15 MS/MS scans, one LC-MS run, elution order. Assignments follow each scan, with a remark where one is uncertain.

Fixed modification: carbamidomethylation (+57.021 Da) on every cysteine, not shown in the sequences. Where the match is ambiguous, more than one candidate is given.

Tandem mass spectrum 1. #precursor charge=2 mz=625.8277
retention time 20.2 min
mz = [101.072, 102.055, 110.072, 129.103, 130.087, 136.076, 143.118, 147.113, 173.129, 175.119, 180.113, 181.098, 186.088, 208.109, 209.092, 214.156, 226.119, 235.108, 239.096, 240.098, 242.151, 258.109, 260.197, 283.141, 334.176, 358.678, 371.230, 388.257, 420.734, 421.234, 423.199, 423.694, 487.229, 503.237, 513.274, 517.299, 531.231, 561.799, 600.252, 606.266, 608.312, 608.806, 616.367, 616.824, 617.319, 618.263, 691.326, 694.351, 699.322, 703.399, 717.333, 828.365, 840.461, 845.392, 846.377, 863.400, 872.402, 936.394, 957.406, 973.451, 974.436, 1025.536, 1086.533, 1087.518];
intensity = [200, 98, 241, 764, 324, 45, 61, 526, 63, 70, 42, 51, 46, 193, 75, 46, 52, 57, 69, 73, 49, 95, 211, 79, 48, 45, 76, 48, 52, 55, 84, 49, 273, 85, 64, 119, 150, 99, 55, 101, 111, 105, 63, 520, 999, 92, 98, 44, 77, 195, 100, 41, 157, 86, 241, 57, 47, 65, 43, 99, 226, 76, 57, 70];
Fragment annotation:
m/z 617.319: precursor-NH3++
m/z 129.103: y(1)-H2O
m/z 147.113: y(1)
m/z 616.824: precursor-H2O++
m/z 130.087: y(1)-NH3
m/z 487.229: b(9)-H2O++
m/z 846.377: b(8)-NH3
m/z 110.072: imm. H
m/z 974.436: b(9)-NH3
m/z 260.197: y(2)
m/z 101.072: a(1)
m/z 703.399: y(6)
m/z 208.109: b(2)-H2O
m/z 840.461: y(7)
m/z 531.231: b(5)-NH3
m/z 517.299: y(4)
m/z 717.333: b(7)-NH3
m/z 973.451: b(9)-H2O
m/z 561.799: y(10)++
m/z 102.055: imm. E
m/z 258.109: int(EQ)
m/z 618.263: b(6)-NH3
m/z 845.392: b(8)-H2O
m/z 423.199: b(8)-H2O++
m/z 283.141: b(3)
m/z 1025.536: y(9)
m/z 371.230: y(3)-NH3
m/z 209.092: b(2)-NH3
m/z 240.098: int(EQ-H2O)
m/z 1087.518: b(10)-NH3
m/z 513.274: y(9)++
m/z 616.367: y(5)
m/z 863.400: b(8)
m/z 1086.533: b(10)-H2O
m/z 421.234: y(7)++ isotope
m/z 420.734: y(7)++
m/z 226.119: b(2)
m/z 242.151: int(QL)
m/z 423.694: b(8)-NH3++
m/z 388.257: y(3)
m/z 186.088: int(GQ)
m/z 214.156: int(QL-CO)
m/z 358.678: b(7)-H2O++
Best match: QPGQHSVEQLK
Match confidence: very high, 99%
Competing matches: nothing close
Modified residues: none
Formula: C53H87N17O18
Calculated monoisotopic mass: 1249.6415 Da
Precursor mass error: -0.5 ppm
Explained intensity: 84%
Cleavages seen: 10 of 10
Stretches of unproven order: none

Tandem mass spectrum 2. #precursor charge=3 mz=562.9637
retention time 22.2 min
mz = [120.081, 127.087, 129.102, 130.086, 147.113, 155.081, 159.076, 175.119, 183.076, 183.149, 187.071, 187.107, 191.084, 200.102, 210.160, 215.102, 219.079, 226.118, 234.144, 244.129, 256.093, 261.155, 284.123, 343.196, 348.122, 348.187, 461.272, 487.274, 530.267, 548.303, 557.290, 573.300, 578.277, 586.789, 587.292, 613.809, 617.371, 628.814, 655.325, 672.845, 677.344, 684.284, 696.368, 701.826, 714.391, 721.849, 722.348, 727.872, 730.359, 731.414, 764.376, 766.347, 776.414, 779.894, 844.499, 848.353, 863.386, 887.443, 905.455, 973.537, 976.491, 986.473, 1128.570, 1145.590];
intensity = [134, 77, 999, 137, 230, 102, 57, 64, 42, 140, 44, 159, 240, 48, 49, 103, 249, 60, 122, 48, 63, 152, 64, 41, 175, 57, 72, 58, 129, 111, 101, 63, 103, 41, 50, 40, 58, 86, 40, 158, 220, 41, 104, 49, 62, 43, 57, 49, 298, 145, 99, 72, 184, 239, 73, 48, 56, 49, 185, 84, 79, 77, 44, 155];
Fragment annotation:
m/z 129.102: y(1)-H2O
m/z 730.359: y(13)++
m/z 779.894: y(14)++
m/z 147.113: y(1)
m/z 672.845: y(12)++
m/z 1145.590: y(10)
m/z 731.414: y(6)
m/z 130.086: y(1)-NH3
m/z 234.144: y(2)
m/z 557.290: precursor-NH3+++
m/z 628.814: y(11)-NH3++
m/z 973.537: y(8)
m/z 844.499: y(7)
m/z 461.272: y(4)
m/z 573.300: y(10)++
m/z 714.391: y(6)-NH3
m/z 487.274: y(8)++
m/z 617.371: y(5)
m/z 348.187: y(3)
m/z 722.348: y(13)-NH3++ isotope
m/z 210.160: b(2)-H2O
m/z 1128.570: y(10)-NH3
m/z 721.849: y(13)-NH3++
m/z 343.196: b(3)
m/z 613.809: b(11)++
Best match: KVDAQGDEINRLNSK
Match confidence: very high, 99%
Competing matches: nothing close
Modified residues: none
Formula: C69H119N23O26
Calculated monoisotopic mass: 1685.8697 Da
Precursor mass error: -0.2 ppm
Explained intensity: 48%
Cleavages seen: 12 of 14
Stretches of unproven order: A4-Q5, G6-D7
Likely interfering peptide: M(+15.99)AEVESSINK/2 at m/z 562.27, with b(2) 219.079, y(2) 261.155, b(3) 348.122, y(5) 548.303, y(6) 677.344, y(7) 776.414, b(8) 863.386, y(8) 905.455, y(9) 976.491

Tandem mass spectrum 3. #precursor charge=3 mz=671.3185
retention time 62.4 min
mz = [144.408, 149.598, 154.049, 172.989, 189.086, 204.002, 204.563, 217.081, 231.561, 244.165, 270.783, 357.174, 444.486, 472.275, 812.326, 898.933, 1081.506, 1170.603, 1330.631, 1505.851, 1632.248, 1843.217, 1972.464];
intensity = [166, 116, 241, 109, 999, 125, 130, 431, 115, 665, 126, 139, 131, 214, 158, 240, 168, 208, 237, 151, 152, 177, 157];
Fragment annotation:
m/z 189.086: a(2)
m/z 244.165: y(2)
m/z 217.081: b(2)
m/z 1330.631: y(12)
m/z 472.275: y(4)
m/z 1170.603: y(11)
m/z 357.174: int(DQL)
Best match: SEGGTIHCGEGVDQLDLPK
Match confidence: high, 90%
Competing matches: nothing close
Modified residues: only the fixed ones
Formula: C83H134N24O32S
Calculated monoisotopic mass: 2010.9317 Da
Precursor mass error: +1.0 ppm
Explained intensity: 54%
Cleavages seen: 5 of 18
Stretches of unproven order: S1-E2, G3-H7, G9-L15, D16-L17, P18-K19

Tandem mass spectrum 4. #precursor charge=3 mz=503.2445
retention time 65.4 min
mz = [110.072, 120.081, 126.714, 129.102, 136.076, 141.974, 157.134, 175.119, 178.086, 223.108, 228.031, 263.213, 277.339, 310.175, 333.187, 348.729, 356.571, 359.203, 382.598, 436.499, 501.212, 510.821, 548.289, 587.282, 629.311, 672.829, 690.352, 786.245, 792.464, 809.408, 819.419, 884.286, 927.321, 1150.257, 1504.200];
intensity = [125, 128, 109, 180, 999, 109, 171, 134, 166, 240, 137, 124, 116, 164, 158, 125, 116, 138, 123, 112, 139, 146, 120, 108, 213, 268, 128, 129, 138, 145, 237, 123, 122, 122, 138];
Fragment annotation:
m/z 136.076: imm. Y
m/z 672.829: y(11)++
m/z 223.108: a(2)
m/z 629.311: y(10)++
m/z 333.187: y(3)
m/z 359.203: y(6)++
m/z 175.119: y(1)
m/z 120.081: imm. F
m/z 587.282: y(5)-NH3
Best match: YSYTFELRDTGR
Match confidence: high, 90%
Competing matches: nothing close
Modified residues: none
Formula: C67H98N18O22
Calculated monoisotopic mass: 1506.7103 Da
Precursor mass error: +0.9 ppm
Explained intensity: 40%
Cleavages seen: 5 of 11
Stretches of unproven order: Y3-E6, L7-D9, T10-G11

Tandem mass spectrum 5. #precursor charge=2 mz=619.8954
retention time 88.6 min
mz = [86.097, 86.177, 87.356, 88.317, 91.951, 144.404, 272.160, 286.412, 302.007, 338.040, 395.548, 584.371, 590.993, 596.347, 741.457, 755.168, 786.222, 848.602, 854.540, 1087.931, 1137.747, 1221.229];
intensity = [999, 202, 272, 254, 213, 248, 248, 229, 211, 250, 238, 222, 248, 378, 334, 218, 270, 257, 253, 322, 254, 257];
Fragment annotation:
m/z 86.097: imm. L/I
m/z 741.457: y(6)
m/z 1137.747: y(10)
m/z 854.540: y(7)
m/z 272.160: b(3)
Best match: TGLILLPLRDK
Match confidence: high, 90%
Competing matches: nothing close
Modified residues: none
Formula: C57H103N15O15
Calculated monoisotopic mass: 1237.7758 Da
Precursor mass error: +0.4 ppm
Explained intensity: 33%
Cleavages seen: 4 of 10
Stretches of unproven order: G2-L3, L6-K11

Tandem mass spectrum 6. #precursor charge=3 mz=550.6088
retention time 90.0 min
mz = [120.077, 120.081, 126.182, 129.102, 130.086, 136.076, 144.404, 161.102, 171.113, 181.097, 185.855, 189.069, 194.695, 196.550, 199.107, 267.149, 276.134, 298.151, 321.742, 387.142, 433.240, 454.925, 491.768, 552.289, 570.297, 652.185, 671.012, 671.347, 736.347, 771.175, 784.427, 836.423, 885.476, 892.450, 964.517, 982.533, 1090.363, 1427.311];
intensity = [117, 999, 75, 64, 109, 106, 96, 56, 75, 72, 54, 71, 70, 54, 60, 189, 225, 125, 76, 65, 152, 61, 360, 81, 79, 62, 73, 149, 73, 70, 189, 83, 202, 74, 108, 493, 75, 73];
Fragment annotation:
m/z 120.081: imm. F
m/z 982.533: y(10)
m/z 491.768: y(10)++
m/z 276.134: int(GAF)
m/z 885.476: y(9)
m/z 784.427: y(8)
m/z 433.240: y(5)
m/z 671.347: y(7)
m/z 130.086: y(1)-NH3
m/z 964.517: y(10)-H2O
m/z 552.289: y(6)-H2O
m/z 570.297: y(6)
m/z 171.113: int(PT-CO)
m/z 181.097: int(PT-H2O)
m/z 189.069: int(GM)
m/z 129.102: y(1)-H2O
m/z 199.107: int(PT)
Best match: GGMGAFFPTLTHTGGAK
Match confidence: high, 90%
Competing matches: nothing close
Modified residues: none
Formula: C74H112N20O21S
Calculated monoisotopic mass: 1648.8032 Da
Precursor mass error: +0.9 ppm
Explained intensity: 67%
Cleavages seen: 6 of 16
Stretches of unproven order: G1-F7, T13-K17

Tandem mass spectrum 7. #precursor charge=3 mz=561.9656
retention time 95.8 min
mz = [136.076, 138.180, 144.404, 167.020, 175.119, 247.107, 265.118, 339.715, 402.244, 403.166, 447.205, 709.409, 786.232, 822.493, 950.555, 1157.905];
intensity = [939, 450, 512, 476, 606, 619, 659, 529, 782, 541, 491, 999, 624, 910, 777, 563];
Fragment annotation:
m/z 709.409: y(6)
m/z 136.076: imm. Y
m/z 822.493: y(7)
m/z 402.244: y(3)
m/z 950.555: y(8)
m/z 265.118: a(2)
m/z 175.119: y(1)
Best match: EYLDNVQLGHILNR
Match confidence: high, 90%
Competing matches: nothing close
Modified residues: none
Formula: C74H118N22O23
Calculated monoisotopic mass: 1682.8740 Da
Precursor mass error: +0.6 ppm
Explained intensity: 54%
Cleavages seen: 5 of 13
Stretches of unproven order: E1-V6, G9-I11, L12-N13

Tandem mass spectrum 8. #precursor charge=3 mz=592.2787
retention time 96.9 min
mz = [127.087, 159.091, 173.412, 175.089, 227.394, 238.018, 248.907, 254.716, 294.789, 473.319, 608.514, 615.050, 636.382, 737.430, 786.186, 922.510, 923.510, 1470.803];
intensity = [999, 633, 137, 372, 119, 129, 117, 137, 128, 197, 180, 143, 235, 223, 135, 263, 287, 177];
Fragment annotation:
m/z 159.091: imm. W
m/z 175.089: a(2)
m/z 923.510: y(8) isotope
m/z 922.510: y(8)
m/z 636.382: y(5)
m/z 737.430: y(6)
m/z 473.319: y(4)
Best match: AMDSDWFGQTYLGRK
Match confidence: high, 90%
Competing matches: nothing close
Modified residues: none
Formula: C79H115N21O24S
Calculated monoisotopic mass: 1773.8145 Da
Precursor mass error: -0.1 ppm
Explained intensity: 48%
Cleavages seen: 4 of 14
Stretches of unproven order: A1-F7, G8-Q9, L12-K15

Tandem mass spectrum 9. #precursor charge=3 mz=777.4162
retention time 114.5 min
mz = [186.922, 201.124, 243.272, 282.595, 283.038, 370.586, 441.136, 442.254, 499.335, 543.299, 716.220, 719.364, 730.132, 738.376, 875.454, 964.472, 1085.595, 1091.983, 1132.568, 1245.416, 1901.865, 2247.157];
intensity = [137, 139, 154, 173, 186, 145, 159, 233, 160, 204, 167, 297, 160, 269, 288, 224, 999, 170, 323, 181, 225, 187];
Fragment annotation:
m/z 1085.595: y(10)
m/z 1132.568: b(11)
m/z 719.364: y(6)
m/z 875.454: y(8)
m/z 738.376: b(7)
m/z 964.472: b(9)
m/z 543.299: y(10)++
m/z 201.124: int(LS)
Best match: HILSDATPEPALPLGVLTSENR
Match confidence: high, 90%
Competing matches: nothing close
Modified residues: none
Formula: C102H168N28O34
Calculated monoisotopic mass: 2329.2278 Da
Precursor mass error: -0.4 ppm
Explained intensity: 53%
Cleavages seen: 6 of 21
Stretches of unproven order: H1-T7, P8-E9, P10-A11, P13-L14, G15-V16, L17-R22

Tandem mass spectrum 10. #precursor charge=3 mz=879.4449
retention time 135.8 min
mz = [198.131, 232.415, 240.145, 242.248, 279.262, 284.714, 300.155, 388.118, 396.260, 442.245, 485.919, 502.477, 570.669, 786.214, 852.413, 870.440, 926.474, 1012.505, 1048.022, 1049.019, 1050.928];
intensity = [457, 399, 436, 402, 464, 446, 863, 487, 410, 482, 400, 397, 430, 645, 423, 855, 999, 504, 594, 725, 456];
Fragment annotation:
m/z 926.474: y(15)++
m/z 300.155: b(3)
m/z 1048.022: y(18)++
m/z 1012.505: y(17)++
Best match: GLELEAGDLPPQMSLNDWPELRR
Match confidence: low, 60%
Competing matches: nothing close

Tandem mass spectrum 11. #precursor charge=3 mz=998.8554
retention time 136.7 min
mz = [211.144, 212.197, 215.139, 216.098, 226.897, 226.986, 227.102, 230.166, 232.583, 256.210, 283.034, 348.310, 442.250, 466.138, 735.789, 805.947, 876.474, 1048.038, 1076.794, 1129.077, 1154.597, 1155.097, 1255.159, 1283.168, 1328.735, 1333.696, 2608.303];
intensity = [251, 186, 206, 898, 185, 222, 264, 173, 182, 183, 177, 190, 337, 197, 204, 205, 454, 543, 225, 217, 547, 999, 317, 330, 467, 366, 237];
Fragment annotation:
m/z 1155.097: y(20)++ isotope
m/z 216.098: b(2)
m/z 1154.597: y(20)++
m/z 1048.038: y(18)++
m/z 876.474: y(15)++
m/z 1333.696: y(24)++
m/z 1283.168: y(23)++
Best match: SQLTGTVNVEVDAAPQQDLNRVLEEIR
Match confidence: low, 60%
Competing matches: nothing close

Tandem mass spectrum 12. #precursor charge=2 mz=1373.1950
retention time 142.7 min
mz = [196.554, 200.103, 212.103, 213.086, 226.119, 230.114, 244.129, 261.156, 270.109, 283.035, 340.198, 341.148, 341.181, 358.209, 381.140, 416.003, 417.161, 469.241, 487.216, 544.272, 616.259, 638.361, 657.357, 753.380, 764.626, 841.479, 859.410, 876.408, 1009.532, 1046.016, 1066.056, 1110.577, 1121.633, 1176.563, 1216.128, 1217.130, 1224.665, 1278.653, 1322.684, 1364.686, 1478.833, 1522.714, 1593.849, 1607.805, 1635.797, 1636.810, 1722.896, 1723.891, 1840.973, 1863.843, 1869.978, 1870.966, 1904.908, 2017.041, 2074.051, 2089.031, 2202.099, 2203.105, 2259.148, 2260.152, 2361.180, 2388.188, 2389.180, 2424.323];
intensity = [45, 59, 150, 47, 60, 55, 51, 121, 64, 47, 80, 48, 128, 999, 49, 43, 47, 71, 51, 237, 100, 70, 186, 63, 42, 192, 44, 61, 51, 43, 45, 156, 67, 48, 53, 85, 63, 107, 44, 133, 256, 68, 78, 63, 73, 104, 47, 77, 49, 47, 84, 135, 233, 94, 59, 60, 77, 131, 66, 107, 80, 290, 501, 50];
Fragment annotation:
m/z 358.209: y(3)
m/z 2389.180: b(22) isotope
m/z 2388.188: b(22)
m/z 1478.833: y(14)
m/z 544.272: y(5)
m/z 1904.908: b(17)
m/z 841.479: y(8)
m/z 657.357: y(6)
m/z 1110.577: y(11)
m/z 212.103: int(PN)
m/z 1870.966: y(17) isotope
m/z 1364.686: precursor-NH3++
m/z 2203.105: b(20) isotope
m/z 341.181: y(3)-NH3
m/z 261.156: y(2)
m/z 2260.152: b(21) isotope
m/z 1636.810: b(14) isotope
m/z 616.259: b(6)
m/z 2017.041: y(18)
m/z 1869.978: y(17)
m/z 340.198: y(3)-H2O
m/z 1593.849: y(15)
m/z 2202.099: b(20)
m/z 1723.891: y(16) isotope
m/z 1635.797: b(14)
m/z 469.241: y(4)-H2O
m/z 1522.714: b(13)
m/z 2259.148: b(21)
m/z 270.109: int(PGD)
m/z 1607.805: a(14)
m/z 876.408: b(8)
m/z 2089.031: b(19)
m/z 200.103: b(2)
m/z 1216.128: y(22)++
m/z 487.216: b(5)
m/z 244.129: y(2)-NH3
m/z 341.148: int(EPN)
m/z 417.161: int(DTAE)
m/z 1722.896: y(16)
Best match: AQDTAELFFEDVRLPGDAILGEPNK
Match confidence: very high, 99%
Competing matches: nothing close
Modified residues: none
Formula: C122H189N31O41
Calculated monoisotopic mass: 2744.3657 Da
Precursor mass error: +3.5 ppm
Explained intensity: 80%
Cleavages seen: 17 of 24
Stretches of unproven order: A1-Q2, T4-A5, V12-R13, P15-D17, A18-I19, N24-K25

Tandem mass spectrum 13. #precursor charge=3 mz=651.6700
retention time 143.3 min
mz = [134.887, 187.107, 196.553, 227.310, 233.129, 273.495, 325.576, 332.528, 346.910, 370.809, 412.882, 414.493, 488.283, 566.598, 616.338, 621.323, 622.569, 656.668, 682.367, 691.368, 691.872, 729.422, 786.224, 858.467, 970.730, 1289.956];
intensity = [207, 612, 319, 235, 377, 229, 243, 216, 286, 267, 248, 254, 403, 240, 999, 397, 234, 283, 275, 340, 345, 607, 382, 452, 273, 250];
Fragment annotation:
m/z 616.338: y(5)
m/z 187.107: a(2)
m/z 729.422: y(6)
m/z 858.467: y(7)
m/z 488.283: y(4)
m/z 621.323: int(PPPLSE)
m/z 691.872: y(12)++ isotope
m/z 691.368: y(12)++
m/z 682.367: y(12)-H2O++
Best match: DVPYPPPLSEEIQEALR
Match confidence: high, 90%
Competing matches: nothing close
Modified residues: none
Formula: C88H137N21O29
Calculated monoisotopic mass: 1951.9891 Da
Precursor mass error: -0.5 ppm
Explained intensity: 49%
Cleavages seen: 5 of 16
Stretches of unproven order: D1-P5, P6-E10, E14-R17

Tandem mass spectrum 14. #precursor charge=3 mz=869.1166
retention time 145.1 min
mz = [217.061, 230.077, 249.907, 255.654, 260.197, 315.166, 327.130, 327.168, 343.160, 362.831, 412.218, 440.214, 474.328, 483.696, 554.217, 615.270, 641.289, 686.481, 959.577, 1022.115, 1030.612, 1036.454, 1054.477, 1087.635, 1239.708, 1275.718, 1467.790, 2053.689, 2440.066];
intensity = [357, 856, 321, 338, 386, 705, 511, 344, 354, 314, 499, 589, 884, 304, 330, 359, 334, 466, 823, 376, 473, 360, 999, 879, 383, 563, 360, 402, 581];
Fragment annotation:
m/z 1054.477: b(11)
m/z 474.328: y(4)
m/z 1087.635: y(11)
m/z 230.077: b(3)
m/z 959.577: y(9)
m/z 315.166: a(4)
m/z 440.214: int(PDNI)
m/z 1275.718: y(13)
m/z 327.130: int(NPD)
m/z 1030.612: y(10)
m/z 686.481: y(6)
m/z 260.197: y(2)
m/z 615.270: b(7)
m/z 343.160: b(4)
Best match: DGGIASNPDNIYLSTGASDAIVTILK
Match confidence: high, 90%
Competing matches: nothing close
Modified residues: none
Formula: C113H185N29O41
Calculated monoisotopic mass: 2604.3283 Da
Precursor mass error: -0.1 ppm
Explained intensity: 61%
Cleavages seen: 11 of 25
Stretches of unproven order: D1-G3, A5-N7, P8-I11, Y12-L13, S14-T15, S18-A20, I21-V22, T23-I24, L25-K26

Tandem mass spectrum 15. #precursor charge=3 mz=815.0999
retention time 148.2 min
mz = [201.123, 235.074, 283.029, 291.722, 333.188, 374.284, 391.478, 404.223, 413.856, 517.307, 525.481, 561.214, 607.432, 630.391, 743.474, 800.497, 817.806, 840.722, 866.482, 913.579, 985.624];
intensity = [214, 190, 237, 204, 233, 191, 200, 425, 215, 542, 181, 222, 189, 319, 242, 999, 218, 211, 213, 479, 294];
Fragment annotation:
m/z 800.497: y(8)
m/z 517.307: y(5)
m/z 913.579: y(9)
m/z 404.223: y(4)
m/z 630.391: y(6)
m/z 743.474: y(7)
m/z 333.188: y(3)
m/z 201.123: b(2)
Best match: VTNTPGVVSDATADMALGLLLASAR
Match confidence: high, 90%
Competing matches: nothing close
Modified residues: none
Formula: C104H179N29O36S
Calculated monoisotopic mass: 2442.2788 Da
Precursor mass error: -0.4 ppm
Explained intensity: 56%
Cleavages seen: 8 of 24
Stretches of unproven order: V1-T2, N3-A16, S23-R25

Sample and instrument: In terms of species, the sample is from Sparus aurata. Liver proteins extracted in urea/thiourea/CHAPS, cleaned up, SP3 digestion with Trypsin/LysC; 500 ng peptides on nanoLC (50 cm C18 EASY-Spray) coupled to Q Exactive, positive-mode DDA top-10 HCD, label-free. The sample: material: liver; trial: overcrowding; time: 54 days. Proteolysis: trypsin. Recorded on Q Exactive.